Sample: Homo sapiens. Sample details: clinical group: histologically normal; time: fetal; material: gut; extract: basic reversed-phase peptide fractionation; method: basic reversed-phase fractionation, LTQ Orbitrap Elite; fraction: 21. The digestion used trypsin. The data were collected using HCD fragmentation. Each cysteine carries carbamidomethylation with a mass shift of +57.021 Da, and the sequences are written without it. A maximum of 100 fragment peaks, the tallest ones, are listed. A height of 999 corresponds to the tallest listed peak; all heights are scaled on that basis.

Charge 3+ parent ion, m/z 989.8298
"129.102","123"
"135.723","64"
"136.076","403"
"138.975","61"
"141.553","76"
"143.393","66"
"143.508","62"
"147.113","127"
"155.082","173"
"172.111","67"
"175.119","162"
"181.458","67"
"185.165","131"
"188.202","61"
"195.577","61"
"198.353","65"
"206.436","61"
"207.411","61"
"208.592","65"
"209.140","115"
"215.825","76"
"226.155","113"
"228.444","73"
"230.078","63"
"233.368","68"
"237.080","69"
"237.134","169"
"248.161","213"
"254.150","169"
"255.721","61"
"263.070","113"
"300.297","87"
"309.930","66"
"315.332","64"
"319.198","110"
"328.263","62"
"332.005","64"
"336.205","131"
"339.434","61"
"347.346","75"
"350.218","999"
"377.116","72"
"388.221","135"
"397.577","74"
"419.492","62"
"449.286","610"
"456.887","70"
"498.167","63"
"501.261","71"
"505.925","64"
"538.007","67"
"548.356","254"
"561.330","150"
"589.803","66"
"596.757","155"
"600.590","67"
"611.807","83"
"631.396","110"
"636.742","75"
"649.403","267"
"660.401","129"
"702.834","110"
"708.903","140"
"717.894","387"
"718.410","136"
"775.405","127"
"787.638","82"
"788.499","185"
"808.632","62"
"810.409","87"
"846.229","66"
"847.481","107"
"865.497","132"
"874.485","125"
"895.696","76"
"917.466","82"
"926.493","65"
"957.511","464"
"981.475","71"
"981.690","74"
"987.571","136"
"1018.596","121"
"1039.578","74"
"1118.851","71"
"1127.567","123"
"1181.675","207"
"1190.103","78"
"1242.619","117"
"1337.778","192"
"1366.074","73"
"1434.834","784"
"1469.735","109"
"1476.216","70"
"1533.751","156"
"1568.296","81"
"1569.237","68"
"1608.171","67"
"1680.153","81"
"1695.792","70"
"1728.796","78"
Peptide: VIHVVTSEM(+15.99)DNYEPGVYTEKVLEATK (0.99)
Calculated monoisotopic mass: 2966.4583 Da
Intensity explained: 39%
Cleavages seen: 13 of 25
Taxon: Homo sapiens
Order not fixed by the main ion series: V1-H3, S7-Y12, P14-Y17, T18-E19, L22-E23
Fragment annotation:
350.218,b3
449.286,b4
136.076,immonium Y
717.894,y13(2+)
649.403,b6
548.356,b5
248.161,y2
788.499,y7
254.150,internal PGV
561.330,y5
708.903,y13-18(2+)
718.410,b7-18
336.205,internal HVV
185.165,a2
660.401,y6
147.113,y1
129.102,y1-18
1018.596,y9
319.198,y3
702.834,b12(2+)
631.396,b6-18
847.481,b8-18